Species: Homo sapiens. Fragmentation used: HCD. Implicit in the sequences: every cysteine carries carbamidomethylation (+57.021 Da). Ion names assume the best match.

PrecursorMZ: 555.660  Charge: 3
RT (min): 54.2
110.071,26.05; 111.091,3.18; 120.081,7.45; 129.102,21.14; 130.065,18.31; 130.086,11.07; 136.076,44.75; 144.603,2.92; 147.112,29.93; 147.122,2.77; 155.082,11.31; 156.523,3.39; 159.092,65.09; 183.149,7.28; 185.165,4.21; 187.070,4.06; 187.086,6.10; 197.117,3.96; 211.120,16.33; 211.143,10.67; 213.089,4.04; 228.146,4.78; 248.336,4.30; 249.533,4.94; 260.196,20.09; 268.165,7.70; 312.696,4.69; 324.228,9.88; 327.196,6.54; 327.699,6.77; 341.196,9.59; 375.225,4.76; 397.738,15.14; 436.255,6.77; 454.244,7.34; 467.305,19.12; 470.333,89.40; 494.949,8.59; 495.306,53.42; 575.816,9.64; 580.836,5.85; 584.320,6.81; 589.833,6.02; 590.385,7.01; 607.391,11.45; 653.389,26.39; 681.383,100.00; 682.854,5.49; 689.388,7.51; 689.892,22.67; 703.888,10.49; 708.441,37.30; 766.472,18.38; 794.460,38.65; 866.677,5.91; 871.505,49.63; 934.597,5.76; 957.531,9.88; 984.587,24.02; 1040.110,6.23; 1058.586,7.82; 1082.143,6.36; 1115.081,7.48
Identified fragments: immonium H at 110.071 | y1-H2O at 129.102 | y1-NH3 at 130.086 | immonium Y at 136.076 | y1 at 147.112 | int(PG) at 155.082 | immonium W at 159.092 | int(PL-CO) at 183.149 | b2-NH3 at 211.120 | int(PL) at 211.143 | b2 at 228.146 | y2 at 260.196 | int(PGL) at 268.165 | int(PLI) at 324.228 | b6^2 at 341.196 | b7^2 at 397.738 | y7^2 at 436.255 | int(PGLW) at 454.244 | a5 at 467.305 | y4 at 470.333 | b5 at 495.306 | y5 at 607.391 | a6 at 653.389 | b6 at 681.383 | y6 at 708.441 | a7 at 766.472 | b7 at 794.460 | y7 at 871.505 | b8 at 957.531 | y8 at 984.587 | b9 at 1058.586
First choice: ARPGLWLYTHPLIK
ID confidence: 99%
Other possibilities: none close
PTMs: none
Elemental formula: C81H125N21O17
Calculated mass: 1663.9562 Da
Bond coverage: 9 of 13
From protein: Cytosolic arginine sensor for mTORC1 subunit 1 (CASTOR1, Q8WTX7)
Protein positions: 16-29
Species: Homo sapiens
Order not fixed by the main ion series: A1-R2, P3-L5, P11-L12